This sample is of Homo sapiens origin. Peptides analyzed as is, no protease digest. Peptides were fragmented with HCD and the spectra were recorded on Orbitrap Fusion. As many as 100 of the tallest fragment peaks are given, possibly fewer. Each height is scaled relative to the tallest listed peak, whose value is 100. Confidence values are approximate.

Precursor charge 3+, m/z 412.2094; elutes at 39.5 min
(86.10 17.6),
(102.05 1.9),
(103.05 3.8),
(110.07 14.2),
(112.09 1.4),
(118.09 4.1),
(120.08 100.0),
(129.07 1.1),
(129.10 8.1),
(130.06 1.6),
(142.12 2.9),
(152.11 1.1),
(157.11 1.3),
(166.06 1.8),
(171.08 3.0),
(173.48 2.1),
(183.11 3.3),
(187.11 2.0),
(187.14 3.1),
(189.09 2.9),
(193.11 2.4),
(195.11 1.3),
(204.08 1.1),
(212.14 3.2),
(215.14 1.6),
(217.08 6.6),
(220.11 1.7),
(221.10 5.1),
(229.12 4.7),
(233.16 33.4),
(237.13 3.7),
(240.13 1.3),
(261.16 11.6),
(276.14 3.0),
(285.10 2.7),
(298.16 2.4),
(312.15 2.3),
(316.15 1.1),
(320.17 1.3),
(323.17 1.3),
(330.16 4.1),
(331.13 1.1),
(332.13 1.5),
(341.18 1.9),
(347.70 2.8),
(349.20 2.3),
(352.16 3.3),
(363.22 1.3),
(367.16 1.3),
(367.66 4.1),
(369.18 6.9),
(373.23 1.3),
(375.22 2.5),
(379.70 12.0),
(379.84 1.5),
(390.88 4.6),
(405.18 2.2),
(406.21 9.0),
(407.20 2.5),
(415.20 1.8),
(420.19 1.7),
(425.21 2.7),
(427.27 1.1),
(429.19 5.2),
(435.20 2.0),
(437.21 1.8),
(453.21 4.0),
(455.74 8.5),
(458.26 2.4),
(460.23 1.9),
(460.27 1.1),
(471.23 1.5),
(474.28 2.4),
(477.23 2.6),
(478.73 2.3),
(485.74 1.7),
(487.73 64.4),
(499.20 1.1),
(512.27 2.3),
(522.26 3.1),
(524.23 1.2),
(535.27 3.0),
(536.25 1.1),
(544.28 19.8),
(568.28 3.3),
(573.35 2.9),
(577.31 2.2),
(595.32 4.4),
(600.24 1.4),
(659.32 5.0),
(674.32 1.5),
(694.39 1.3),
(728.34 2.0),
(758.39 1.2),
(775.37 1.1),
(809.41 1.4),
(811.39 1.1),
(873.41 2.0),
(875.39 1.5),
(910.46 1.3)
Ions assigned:
118.09 → y1+ +V
375.22 → y3+ +KE
522.26 → y4+ +M(+15.99)
659.32 → y5+ +H
330.16 → y5++
758.39 → y6+ +V
379.70 → y6++
873.41 → y7+ +D
437.21 → y7++
487.73 → y8++ +T
544.28 → y9++ +L
261.16 → b2+ +FL
477.23 → b4+ +TD
229.12 → y2-H2O+
458.26 → y4-CH4SO+
595.32 → y5-CH4SO+
298.16 → y5-CH4SO++
694.39 → y6-CH4SO+
347.70 → y6-CH4SO++
809.41 → y7-CH4SO+
910.46 → y8-CH4SO+
455.74 → y8-CH4SO++
478.73 → y8-H2O++
512.27 → y9-CH4SO++
535.27 → y9-H2O++
233.16 → a2+
390.88 → precursor-CH4SO+++
406.21 → precursor-H2O+++
187.14 → LT-CO internal
189.09 → TD-CO internal
215.14 → LT internal
217.08 → TD internal
237.13 → VH internal
276.14 → M(+15.99)K internal
285.10 → HM(+15.99) internal
316.15 → TDV internal
352.16 → DVH internal
405.18 → M(+15.99)KE internal
453.21 → TDVH internal
499.20 → DVHM(+15.99) internal
86.10 → immonium L/I
102.05 → immonium E
110.07 → immonium H
120.08 → immonium F
Candidates:
* FLTDVHM(+15.99)KEV: confident, 99%
Calculated monoisotopic mass: 1233.6064 Da
Explained intensity: 76%
Bonds covered: 8 of 9
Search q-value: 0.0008
Precursor neutral mass: 1233.606 Da
Residues the ladder does not order: K8-E9